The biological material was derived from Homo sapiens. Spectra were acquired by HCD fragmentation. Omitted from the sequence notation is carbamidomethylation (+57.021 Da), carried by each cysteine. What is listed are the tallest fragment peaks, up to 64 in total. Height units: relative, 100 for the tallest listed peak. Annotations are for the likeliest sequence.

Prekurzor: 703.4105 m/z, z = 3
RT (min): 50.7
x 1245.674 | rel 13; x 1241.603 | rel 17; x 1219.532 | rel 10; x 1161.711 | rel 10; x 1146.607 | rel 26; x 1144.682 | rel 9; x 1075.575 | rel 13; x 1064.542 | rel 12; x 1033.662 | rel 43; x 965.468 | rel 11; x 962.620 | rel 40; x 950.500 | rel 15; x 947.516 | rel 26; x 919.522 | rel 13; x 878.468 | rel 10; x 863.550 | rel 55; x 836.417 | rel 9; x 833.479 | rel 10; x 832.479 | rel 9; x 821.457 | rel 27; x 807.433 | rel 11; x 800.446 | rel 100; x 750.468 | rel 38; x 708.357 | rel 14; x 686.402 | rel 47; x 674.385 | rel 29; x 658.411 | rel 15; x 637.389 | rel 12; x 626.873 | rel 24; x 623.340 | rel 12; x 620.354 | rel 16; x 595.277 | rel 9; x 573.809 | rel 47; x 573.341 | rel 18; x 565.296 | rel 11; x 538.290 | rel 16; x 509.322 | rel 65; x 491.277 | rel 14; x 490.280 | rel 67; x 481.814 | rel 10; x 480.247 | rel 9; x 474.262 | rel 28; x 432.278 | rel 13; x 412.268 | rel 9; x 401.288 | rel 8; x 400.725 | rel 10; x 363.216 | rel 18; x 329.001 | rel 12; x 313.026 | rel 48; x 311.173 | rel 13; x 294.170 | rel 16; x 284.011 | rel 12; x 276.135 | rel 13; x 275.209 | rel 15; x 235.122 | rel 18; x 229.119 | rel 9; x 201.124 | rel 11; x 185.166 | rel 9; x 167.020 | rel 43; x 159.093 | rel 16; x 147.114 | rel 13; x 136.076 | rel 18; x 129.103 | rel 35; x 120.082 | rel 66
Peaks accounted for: 147.114 y1+ +K; 275.209 y2+ +K; 412.268 y3+ +H; 509.322 y4+ +P; 750.468 y6+ +LQ; 863.550 y7+ +L; 432.278 y7++; 962.620 y8+ +V; 481.814 y8++; 1033.662 y9+ +A; 1161.711 y10+ +Q; 490.280 b4+; 294.170 b5++ +P; 686.402 b6+ +V; 800.446 b7+ +N; 400.725 b7++; 947.516 b8+ +F; 474.262 b8++; 1075.575 b9+ +Q; 538.290 b9++; 1146.607 b10+ +A; 573.809 b10++; 1245.674 b11+ +V; 623.340 b11++; 129.103 y1-H2O+; 620.354 y5-NH3+; 1144.682 y10-NH3+; 565.296 b10-NH3++; 658.411 a6+; 919.522 a8+; 235.122 internal PH; 276.135 internal FQ; 311.173 internal PVN; 363.216 internal PHK; 491.277 internal QPHK; 120.082 imm. F; 136.076 imm. Y
Peptide matches:
- RYGLPVNFQAVLLQPHKK, probability 0.99
Modifications: none | Precursor mass error: +2.0 ppm | Share of listed intensity explained: 70% | Protein: V-type proton ATPase subunit C 2 (ATP6V1C2, Q8NEY4) | Order not fixed by the main ion series: R1-L4, L13-Q14